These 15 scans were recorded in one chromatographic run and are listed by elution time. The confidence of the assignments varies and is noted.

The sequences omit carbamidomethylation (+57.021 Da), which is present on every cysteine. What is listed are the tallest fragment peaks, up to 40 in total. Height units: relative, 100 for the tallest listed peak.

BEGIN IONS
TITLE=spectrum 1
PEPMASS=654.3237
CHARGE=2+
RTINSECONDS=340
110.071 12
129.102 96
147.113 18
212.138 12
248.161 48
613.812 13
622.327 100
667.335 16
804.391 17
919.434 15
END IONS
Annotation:
622.327,precursor-CH4SO²⁺
129.102,y1-H2O
248.161,y2
147.113,y1
804.391,y6
667.335,y5
919.434,y7
110.071,imm(H)
212.138,b2-CH4SO
Call: KM(ox)LDHYQQTK (99%)
PTMs: oxidation on M2; Formula: C56H90N16O18S; Precursor mass error: -0.9 ppm; Explained intensity: 96%; Cleavages seen: 5 of 9

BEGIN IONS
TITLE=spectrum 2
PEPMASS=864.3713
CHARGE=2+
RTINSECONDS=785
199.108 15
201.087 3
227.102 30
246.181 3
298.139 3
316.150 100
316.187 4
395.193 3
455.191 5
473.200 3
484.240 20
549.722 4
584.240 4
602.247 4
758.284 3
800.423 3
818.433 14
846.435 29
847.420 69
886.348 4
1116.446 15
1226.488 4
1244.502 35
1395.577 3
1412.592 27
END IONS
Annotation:
316.150,y3
1244.502,b11
227.102,internal PE
1412.592,b13
484.240,y5
1116.446,b10
199.108,internal PE-CO
1226.488,b11-H2O
549.722,b10-H2O²⁺
886.348,b8
395.193,internal PAPE
1395.577,b13-NH3
201.087,y2-H2O
298.139,y3-H2O
Call: HSTSSEEQTEQPAPEA (90%)
PTMs: none; Formula: C69H106N20O32; Precursor mass error: -0.1 ppm; Explained intensity: 65%; Cleavages seen: 4 of 15

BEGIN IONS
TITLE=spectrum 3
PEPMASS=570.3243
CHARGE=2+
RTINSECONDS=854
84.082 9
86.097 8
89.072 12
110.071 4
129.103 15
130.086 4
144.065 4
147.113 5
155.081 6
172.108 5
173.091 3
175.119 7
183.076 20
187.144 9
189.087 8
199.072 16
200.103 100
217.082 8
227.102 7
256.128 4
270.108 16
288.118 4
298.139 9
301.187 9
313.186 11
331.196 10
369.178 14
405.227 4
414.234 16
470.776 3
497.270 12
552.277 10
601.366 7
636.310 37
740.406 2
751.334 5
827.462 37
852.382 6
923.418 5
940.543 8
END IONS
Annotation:
200.103,b2
827.462,y8
183.076,b2-NH3
414.234,y8²⁺
129.103,y1-H2O
369.178,internal PEAA
497.270,b10²⁺
313.186,b3
331.196,y3
301.187,y6²⁺
298.139,internal PEA
84.082,imm(K-NH3)
86.097,imm(L/I)
940.543,y9
227.102,internal PE
601.366,y6
147.113,y1
172.108,a2
130.086,y1-NH3
405.227,b8²⁺
470.776,y9²⁺
Call: AQLPEAAKPSK (99%)
PTMs: none; Formula: C50H86N14O16; Precursor mass error: -0.5 ppm; Explained intensity: 65%; Cleavages seen: 5 of 10

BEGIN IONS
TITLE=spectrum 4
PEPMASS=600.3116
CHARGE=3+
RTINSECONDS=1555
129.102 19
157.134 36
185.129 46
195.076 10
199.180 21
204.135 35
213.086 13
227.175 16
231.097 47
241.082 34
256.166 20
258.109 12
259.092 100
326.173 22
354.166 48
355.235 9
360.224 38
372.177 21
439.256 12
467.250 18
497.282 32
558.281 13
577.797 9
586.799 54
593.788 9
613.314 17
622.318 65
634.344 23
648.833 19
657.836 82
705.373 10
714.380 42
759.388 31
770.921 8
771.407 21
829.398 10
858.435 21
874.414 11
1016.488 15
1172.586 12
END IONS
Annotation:
259.092,b2
657.836,y14²⁺
622.318,y13²⁺
586.799,y12²⁺
354.166,b3-H2O
231.097,a2
714.380,y15²⁺
360.224,y4
204.135,y2
241.082,b2-H2O
497.282,y5
634.344,y6
372.177,b3
858.435,y8
771.407,y7
199.180,internal IL-CO
129.102,y1-H2O
648.833,y14-H2O²⁺
467.250,b4-H2O
613.314,y13-H2O²⁺
227.175,internal IL
1172.586,y12
705.373,y15-H2O²⁺
577.797,y12-H2O²⁺
770.921,y16²⁺
Call: EEILAAGGSLSHHHGVGK (99%)
PTMs: none; Formula: C77H123N25O25; Precursor mass error: +0.4 ppm; Explained intensity: 75%; Cleavages seen: 11 of 17
Probably co-isolated: ALAADPEASEVK [z=2] - b2 185.129, b3 256.166, y7 759.388, y8 874.414, y10 1016.488

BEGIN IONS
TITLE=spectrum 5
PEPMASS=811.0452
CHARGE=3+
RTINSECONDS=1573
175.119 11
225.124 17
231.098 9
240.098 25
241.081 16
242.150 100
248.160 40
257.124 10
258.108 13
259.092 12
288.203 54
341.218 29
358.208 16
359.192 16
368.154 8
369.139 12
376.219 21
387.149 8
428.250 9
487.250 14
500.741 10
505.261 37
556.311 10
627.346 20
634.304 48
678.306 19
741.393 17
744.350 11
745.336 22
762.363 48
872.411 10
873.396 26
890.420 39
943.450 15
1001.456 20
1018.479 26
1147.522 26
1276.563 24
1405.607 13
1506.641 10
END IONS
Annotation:
242.150,b2
634.304,y5
762.363,y6
248.160,y2
890.420,y7
505.261,y4
341.218,b3
1018.479,y8
873.396,y7-NH3
1147.522,y9
240.098,internal EQ-H2O
1276.563,y10
745.336,y6-NH3
376.219,y3
1001.456,y8-NH3
627.346,b6
741.393,b8
225.124,b2-NH3
359.192,y3-NH3
241.081,internal EE-H2O
358.208,y3-H2O
487.250,y4-H2O
258.108,internal EQ
1405.607,y11
369.139,internal EEQ-H2O
259.092,internal EE
744.350,y6-H2O
872.411,y7-H2O
257.124,internal QQ
500.741,y8-H2O²⁺
556.311,b5
428.250,b4
231.098,internal TE
387.149,internal EEQ
Call: LQVSQAGGPSTEEEQQQEEQTK (99%)
PTMs: none; Formula: C98H159N29O43; Precursor mass error: -0.4 ppm; Explained intensity: 87%; Cleavages seen: 16 of 21

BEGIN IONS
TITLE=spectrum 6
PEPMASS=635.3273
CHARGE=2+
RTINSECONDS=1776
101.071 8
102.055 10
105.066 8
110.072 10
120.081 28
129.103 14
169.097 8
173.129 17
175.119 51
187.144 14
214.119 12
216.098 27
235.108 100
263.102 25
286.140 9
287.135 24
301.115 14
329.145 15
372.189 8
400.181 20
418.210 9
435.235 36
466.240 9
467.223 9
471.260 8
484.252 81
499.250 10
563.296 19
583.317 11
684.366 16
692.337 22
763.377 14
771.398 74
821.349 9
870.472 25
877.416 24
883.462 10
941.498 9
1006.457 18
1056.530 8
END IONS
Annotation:
484.252,y4
771.398,y7
175.119,y1
870.472,y8
400.181,b5
684.366,y6
329.145,b4
214.119,b3
583.317,y5
499.250,b6
466.240,y4-H2O
467.223,y4-NH3
941.498,y9
286.140,internal VDA
1056.530,y10
372.189,a5
471.260,y9²⁺
Call: GGVDAVSTVPPDR (99%)
PTMs: none; Formula: C53H88N16O20; Precursor mass error: +3.1 ppm; Explained intensity: 44%; Cleavages seen: 8 of 12
Probably co-isolated: DFENAEQPYR [z=2] - b2 263.102, y3 435.235, y4 563.296, y5 692.337, y6 763.377, y7 877.416, y8 1006.457

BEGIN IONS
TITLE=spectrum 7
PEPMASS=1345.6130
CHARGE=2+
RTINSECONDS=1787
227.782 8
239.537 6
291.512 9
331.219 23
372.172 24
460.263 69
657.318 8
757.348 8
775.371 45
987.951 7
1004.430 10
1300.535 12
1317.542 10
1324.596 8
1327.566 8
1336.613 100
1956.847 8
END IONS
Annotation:
1336.613,precursor-H2O²⁺
460.263,y3
775.371,y6
331.219,y2
1300.535,y12-NH3
1004.430,y9
1317.542,y12
1956.847,y20-NH3
757.348,y6-H2O
Call: ESLSSAAAPASATSAAPSEGGDEADERR (60%); or other (40%)

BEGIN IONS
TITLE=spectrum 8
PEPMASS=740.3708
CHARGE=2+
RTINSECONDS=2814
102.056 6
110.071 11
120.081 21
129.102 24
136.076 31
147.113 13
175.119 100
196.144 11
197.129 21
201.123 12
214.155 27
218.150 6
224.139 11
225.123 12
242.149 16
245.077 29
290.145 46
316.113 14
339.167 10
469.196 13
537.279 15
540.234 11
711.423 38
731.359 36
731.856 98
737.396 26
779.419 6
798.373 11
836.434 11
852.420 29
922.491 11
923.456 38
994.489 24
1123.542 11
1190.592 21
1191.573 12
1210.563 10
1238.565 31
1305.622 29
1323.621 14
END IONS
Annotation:
175.119,y1
731.856,precursor-NH3²⁺
290.145,y2
731.359,precursor-H2O²⁺
245.077,internal ED
1305.622,b12
120.081,imm(F)
1190.592,b11
316.113,internal AED
1323.621,y12
836.434,b7
1210.563,y11
779.419,b6
102.056,imm(E)
Call: RLFSFQGPGAEDR (99%)
PTMs: none; Formula: C65H98N20O20; Precursor mass error: +0.3 ppm; Explained intensity: 48%; Cleavages seen: 6 of 12
Probably co-isolated: QLDEAADSLAQYR [z=2] - b2 242.149, y4 537.279, y6 737.396, y7 852.420, y8 923.456, y9 994.489, y10 1123.542, y11 1238.565

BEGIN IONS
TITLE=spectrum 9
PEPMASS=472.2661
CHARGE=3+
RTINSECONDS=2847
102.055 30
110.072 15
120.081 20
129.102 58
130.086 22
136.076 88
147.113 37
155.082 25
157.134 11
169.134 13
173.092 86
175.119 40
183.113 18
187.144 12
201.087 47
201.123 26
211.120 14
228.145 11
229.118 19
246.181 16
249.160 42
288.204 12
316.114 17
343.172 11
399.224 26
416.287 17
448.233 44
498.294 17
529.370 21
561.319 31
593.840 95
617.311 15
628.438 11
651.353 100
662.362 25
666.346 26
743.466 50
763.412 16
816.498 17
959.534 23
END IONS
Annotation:
651.353,y11²⁺
593.840,y10²⁺
448.233,y3
175.119,y1
561.319,y4
399.224,internal PVTT
201.123,a2
662.362,y5
959.534,y8
229.118,b2
763.412,y6
288.204,y2
343.172,internal DAR
Call: LDARPVTTLCIR (99%)
PTMs: only the fixed ones; Formula: C60H107N19O18S; Precursor mass error: +0.2 ppm; Explained intensity: 38%; Cleavages seen: 9 of 11
Probably co-isolated: AEDVLAVVK [z=2] - y1 147.113, b2 201.087, y2 246.181, b3 316.114, y4 416.287, y5 529.370, y6 628.438, y7 743.466

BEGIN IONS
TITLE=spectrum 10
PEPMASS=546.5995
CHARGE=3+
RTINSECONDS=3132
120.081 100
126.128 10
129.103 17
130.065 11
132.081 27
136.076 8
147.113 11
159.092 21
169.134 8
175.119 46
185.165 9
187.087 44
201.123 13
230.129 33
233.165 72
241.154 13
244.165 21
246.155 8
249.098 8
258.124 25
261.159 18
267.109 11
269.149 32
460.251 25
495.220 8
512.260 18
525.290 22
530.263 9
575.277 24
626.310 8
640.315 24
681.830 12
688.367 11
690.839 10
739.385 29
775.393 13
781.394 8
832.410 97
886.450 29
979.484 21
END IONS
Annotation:
120.081,imm(F)
175.119,y1
230.129,a2
886.450,y8
739.385,y7
258.124,b2
640.315,y6
525.290,y5
159.092,imm(W)
512.260,y9²⁺
681.830,y12-H2O²⁺
267.109,internal EH
690.839,y12²⁺
249.098,internal EH-H2O
246.155,y2
495.220,internal EVEH
626.310,y11²⁺
Call: AWEVEHFVDAAHAR (99%)
PTMs: none; Formula: C74H104N22O21; Precursor mass error: +1.2 ppm; Explained intensity: 44%; Cleavages seen: 9 of 13
Probably co-isolated: LFGSIDAVDR [z=2] - b2 261.159, y4 460.251, y5 575.277, y6 688.367, y7 775.393, y8 832.410, y9 979.484

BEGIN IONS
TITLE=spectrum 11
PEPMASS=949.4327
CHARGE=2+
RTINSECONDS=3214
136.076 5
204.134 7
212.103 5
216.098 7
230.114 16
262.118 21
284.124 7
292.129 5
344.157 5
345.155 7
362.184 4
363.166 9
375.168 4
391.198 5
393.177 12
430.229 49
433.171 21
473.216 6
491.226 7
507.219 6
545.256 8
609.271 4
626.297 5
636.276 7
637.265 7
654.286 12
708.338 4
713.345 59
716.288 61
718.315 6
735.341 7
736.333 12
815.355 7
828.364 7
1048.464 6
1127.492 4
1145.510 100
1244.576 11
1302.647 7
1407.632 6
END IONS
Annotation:
1145.510,y11
713.345,y7
430.229,y4
262.118,b2
433.171,internal PGYD
230.114,internal TQ
736.333,b6-NH3
654.286,b5
393.177,internal TQY
1244.576,y12
363.166,b3
545.256,y5
216.098,internal NT
491.226,b4
735.341,b6-H2O
345.155,b3-H2O
636.276,b5-H2O
284.124,internal DPA
204.134,y2
637.265,b5-NH3
507.219,internal NTQY
473.216,b4-H2O
1407.632,y13
1048.464,y10
136.076,imm(Y)
344.157,internal NTQ
391.198,internal QYV
292.129,internal QY
626.297,a5
212.103,internal TQ-H2O
1127.492,y11-H2O
375.168,internal TQY-H2O
Call: FNTQYVPGYDPADPEGK (99%)
PTMs: none; Formula: C86H120N20O29; Precursor mass error: -1.1 ppm; Explained intensity: 82%; Cleavages seen: 10 of 16

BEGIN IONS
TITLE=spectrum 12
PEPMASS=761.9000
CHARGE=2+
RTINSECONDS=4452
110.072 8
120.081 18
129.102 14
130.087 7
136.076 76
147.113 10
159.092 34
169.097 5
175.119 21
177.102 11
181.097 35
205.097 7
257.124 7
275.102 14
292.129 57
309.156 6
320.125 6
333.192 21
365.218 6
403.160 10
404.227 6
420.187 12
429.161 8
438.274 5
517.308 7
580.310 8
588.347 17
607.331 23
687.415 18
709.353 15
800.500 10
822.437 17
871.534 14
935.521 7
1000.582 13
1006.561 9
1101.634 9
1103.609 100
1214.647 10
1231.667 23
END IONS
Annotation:
1103.609,y9
136.076,imm(Y)
292.129,b2
1231.667,y10
607.331,y10-H2O²⁺
175.119,y1
822.437,y6
709.353,y5
275.102,b2-NH3
420.187,b3
1214.647,y10-NH3
403.160,b3-NH3
1006.561,y8
580.310,y4
257.124,internal QQ
935.521,y7
169.097,internal PA
Call: YQQPALIEEYIR (99%)
PTMs: none; Formula: C70H107N17O21; Precursor mass error: +1.8 ppm; Explained intensity: 59%; Cleavages seen: 8 of 11

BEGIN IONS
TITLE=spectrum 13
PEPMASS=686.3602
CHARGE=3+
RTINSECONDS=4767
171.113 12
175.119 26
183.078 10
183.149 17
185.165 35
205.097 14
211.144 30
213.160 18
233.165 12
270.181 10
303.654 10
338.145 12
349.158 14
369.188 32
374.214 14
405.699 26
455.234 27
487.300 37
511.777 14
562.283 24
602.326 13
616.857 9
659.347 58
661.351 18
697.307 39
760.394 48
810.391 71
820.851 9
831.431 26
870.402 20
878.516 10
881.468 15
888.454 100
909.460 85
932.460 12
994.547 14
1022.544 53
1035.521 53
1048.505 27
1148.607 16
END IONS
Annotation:
888.454,y9
909.460,b8
810.391,b7
659.347,y6
1022.544,b9
1035.521,y10
760.394,y7
697.307,b6
487.300,y4
185.165,internal LV-CO
369.188,b3
455.234,b8²⁺
405.699,b7²⁺
831.431,y8
175.119,y1
213.160,internal LV
1148.607,y11
881.468,a8
349.158,b6²⁺
374.214,y3
205.097,internal FG
994.547,a9
511.777,b9²⁺
602.326,y5
Call: RPDPCALVLFGATGDLAQR (99%)
PTMs: only the fixed ones; Formula: C89H145N27O27S; Precursor mass error: +3.1 ppm; Explained intensity: 78%; Cleavages seen: 13 of 18

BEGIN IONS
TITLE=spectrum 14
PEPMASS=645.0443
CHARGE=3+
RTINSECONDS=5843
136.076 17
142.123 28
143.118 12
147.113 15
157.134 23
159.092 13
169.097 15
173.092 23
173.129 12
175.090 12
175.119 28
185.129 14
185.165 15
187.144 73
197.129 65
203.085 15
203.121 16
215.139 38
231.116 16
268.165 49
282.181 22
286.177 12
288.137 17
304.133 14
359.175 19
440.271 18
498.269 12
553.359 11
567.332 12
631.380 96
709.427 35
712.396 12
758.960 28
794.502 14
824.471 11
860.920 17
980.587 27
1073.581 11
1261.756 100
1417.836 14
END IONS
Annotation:
1261.756,y10
631.380,y10²⁺
187.144,a2
197.129,b2-H2O
268.165,b3-H2O
215.139,b2
709.427,y12²⁺
758.960,y13²⁺
980.587,y7
157.134,internal AL-CO
173.092,internal TA
282.181,internal PAL
359.175,internal AMVG
440.271,y3
288.137,internal MVG
231.116,internal MV
203.121,internal MV-CO
169.097,internal PA
147.113,y1
203.085,internal AM
1417.836,y12
794.502,y6
304.133,internal TAM
185.129,internal AL
159.092,imm(W)
286.177,b3
498.269,b5-H2O
175.090,internal AM-CO
824.471,y14²⁺
553.359,y4
Call: ITAMVGVPALWQLLHRK (99%)
PTMs: none; Formula: C90H149N25O20S; Precursor mass error: -1.1 ppm; Explained intensity: 84%; Cleavages seen: 10 of 16

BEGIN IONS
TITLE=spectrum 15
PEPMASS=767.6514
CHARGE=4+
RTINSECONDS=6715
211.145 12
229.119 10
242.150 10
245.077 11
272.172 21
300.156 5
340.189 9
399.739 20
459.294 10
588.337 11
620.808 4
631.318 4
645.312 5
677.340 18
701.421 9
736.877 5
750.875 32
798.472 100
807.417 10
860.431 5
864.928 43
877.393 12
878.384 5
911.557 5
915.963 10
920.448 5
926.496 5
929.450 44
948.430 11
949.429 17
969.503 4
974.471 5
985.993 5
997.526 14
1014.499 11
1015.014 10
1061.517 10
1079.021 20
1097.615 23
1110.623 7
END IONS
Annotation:
798.472,y7
929.450,b17²⁺
864.928,b16²⁺
750.875,b14²⁺
1097.615,y10
1079.021,b20²⁺
399.739,y7²⁺
677.340,b13²⁺
211.145,internal IP
588.337,y5
1014.499,b19²⁺
245.077,internal DE
807.417,b15²⁺
229.119,internal LD
459.294,y4
242.150,internal LQ
340.189,internal EIP
701.421,y6
300.156,internal ELG
911.557,y8
985.993,b18²⁺
920.448,b17-H2O²⁺
Call: RPGVFEMAHGGTLFLDELGEIPIELQAK (90%)
PTMs: none; Formula: C139H219N35O41S; Precursor mass error: -2.7 ppm; Explained intensity: 73%; Cleavages seen: 12 of 27

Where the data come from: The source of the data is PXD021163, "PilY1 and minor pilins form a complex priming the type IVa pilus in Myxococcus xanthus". The sample comes from Myxococcus xanthus DK 1622. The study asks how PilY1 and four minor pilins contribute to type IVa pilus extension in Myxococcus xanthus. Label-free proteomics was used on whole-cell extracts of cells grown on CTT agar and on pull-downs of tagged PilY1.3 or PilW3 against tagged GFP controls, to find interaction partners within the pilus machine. Sample conditions: strain: DK1622 derivative. The proteins had been digested by trypsin. Recorded on Q Exactive.